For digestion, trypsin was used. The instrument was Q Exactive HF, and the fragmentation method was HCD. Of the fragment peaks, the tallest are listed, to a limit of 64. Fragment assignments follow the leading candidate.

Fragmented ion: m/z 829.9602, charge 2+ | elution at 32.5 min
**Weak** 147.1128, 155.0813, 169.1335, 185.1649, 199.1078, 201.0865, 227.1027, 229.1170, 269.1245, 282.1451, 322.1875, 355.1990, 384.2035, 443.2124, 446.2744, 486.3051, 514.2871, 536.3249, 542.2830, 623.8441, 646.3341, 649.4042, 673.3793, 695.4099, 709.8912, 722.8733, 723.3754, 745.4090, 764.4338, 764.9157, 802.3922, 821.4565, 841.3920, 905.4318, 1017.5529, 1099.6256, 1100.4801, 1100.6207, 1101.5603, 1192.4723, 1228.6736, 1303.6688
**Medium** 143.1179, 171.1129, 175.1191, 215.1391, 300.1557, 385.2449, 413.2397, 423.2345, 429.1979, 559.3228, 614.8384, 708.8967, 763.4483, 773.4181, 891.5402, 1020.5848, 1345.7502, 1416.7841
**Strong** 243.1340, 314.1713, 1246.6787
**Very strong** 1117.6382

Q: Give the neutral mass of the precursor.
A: M = (m/z − 1.00728) × 2 = 1657.906 Da.

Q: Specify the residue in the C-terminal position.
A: Residue: arginine (R).

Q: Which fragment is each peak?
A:
143.12: internal AV-CO
171.11: internal AV
175.12: y1
199.11: internal EP-CO
201.09: internal EA
215.14: a2
227.10: internal EP
229.12: internal VE
243.13: b2
282.15: internal EAV-H2O
300.16: internal EAV
314.17: b3
322.19: y2
355.20: internal PEK
385.24: a4
413.24: b4
423.23: y3
429.20: internal EAVE
446.27: y7(2+)
514.29: a5
536.32: y4
542.28: b5
559.32: y9(2+)
614.84: y10-H2O(2+)
623.84: y10(2+)
649.40: y5
673.38: y11(2+)
695.41: internal PEKNLI
708.90: y12(2+)
763.45: y6
773.42: y13(2+)
891.54: y7
1020.58: y8
1099.63: y9-H2O
1100.62: y9-NH3
1117.64: y9
1228.67: y10-H2O
1246.68: y10
1345.75: y11
1416.78: y12

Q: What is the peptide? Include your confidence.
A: IEAVEPEKNLITFR [99%]

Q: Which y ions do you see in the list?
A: y1, y2, y3, y4, y5, y6, y7, y8, y9, y10, y11, y12 and y13.